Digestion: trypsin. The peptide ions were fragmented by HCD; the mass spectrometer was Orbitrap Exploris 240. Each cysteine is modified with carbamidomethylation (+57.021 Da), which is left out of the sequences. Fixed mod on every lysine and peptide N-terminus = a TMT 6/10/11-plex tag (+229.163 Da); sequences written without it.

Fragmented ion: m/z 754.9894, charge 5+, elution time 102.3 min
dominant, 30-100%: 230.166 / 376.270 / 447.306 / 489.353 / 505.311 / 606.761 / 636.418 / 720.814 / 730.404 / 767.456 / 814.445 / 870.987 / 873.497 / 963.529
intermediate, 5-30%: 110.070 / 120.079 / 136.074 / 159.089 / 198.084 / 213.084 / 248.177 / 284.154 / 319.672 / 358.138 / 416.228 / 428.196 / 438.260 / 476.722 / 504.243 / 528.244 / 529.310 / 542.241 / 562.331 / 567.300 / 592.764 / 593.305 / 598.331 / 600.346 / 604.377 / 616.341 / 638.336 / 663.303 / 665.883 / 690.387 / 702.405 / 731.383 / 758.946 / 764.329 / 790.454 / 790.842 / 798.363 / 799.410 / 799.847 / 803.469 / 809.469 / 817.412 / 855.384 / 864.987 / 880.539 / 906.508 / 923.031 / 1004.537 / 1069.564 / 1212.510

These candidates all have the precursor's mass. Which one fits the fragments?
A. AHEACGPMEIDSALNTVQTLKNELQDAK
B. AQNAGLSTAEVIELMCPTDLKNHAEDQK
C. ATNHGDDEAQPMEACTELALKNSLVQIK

Option A: AHEACGPMEIDSALNTVQTLKNELQDAK. b and y ion matches: 26 for A, 1 for B and 2 for C.

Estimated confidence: 0.99
Peak identities: 110.070 (immonium H), 230.166 (tag ion), 284.154 (b3++), 319.672 (b4++), 358.138 (int(PME)), 376.270 (y1), 428.196 (b6++), 438.260 (b2), 447.306 (y2), 476.722 (b7++), 542.241 (b8++), 562.331 (y3), 567.300 (b3), 606.761 (b9++), 638.336 (b4), 663.303 (b10++), 690.387 (y4), 702.405 (y8++), 720.814 (b11++), 758.946 (y9++), 764.329 (b12++), 790.842 (b13-H2O++), 798.363 (b5), 799.847 (b13++), 803.469 (y5), 809.469 (y10++), 855.384 (b6), 864.987 (y11-NH3++), 873.497 (y11++), 923.031 (y12++), 1212.510 (b9)